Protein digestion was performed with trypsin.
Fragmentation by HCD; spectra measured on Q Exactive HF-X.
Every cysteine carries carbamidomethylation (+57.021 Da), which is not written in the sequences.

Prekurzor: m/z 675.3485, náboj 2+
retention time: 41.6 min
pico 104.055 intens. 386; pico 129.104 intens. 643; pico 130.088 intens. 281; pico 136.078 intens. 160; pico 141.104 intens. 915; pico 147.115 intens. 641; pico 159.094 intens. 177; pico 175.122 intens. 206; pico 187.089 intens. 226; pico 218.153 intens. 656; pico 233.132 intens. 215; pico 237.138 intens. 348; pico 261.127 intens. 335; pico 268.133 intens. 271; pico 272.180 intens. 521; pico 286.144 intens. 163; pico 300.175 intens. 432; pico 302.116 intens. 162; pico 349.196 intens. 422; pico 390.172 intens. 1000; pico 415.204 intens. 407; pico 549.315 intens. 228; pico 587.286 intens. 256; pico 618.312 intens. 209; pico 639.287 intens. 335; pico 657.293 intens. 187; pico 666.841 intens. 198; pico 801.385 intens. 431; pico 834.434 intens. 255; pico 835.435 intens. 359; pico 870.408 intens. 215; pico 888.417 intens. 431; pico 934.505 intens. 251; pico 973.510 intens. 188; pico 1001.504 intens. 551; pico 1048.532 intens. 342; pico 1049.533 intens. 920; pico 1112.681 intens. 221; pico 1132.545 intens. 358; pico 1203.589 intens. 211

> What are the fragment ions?
147.115 → y1+ +K
218.153 → y2+ +A
349.196 → y3+ +M
549.315 → y5+ +SI
587.286 → b5+
801.385 → b7+ +VD
888.417 → b8+ +S
1001.504 → b9+ +I
1132.545 → b10+ +M
1203.589 → b11+ +A
129.104 → y1-H2O+
130.088 → y1-NH3+
870.408 → b8-H2O+
973.510 → a9+
666.841 → precursor-NH3++
104.055 → imm(M)

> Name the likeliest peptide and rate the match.
RDLSDVDSIMAK (99%)

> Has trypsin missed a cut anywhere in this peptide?
1; cleavage was missed after R1.

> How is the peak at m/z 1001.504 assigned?
That peak, m/z 1001.504, is b9+: the first 9 residues (RDLSDVDSI), charge 1+.

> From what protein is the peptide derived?
PspA/IM30 family protein (CNY62_08610, A0A1D2LEC2, Brochothrix thermosphacta), residues 57 to 68; it is shared, with other genes numbering 1.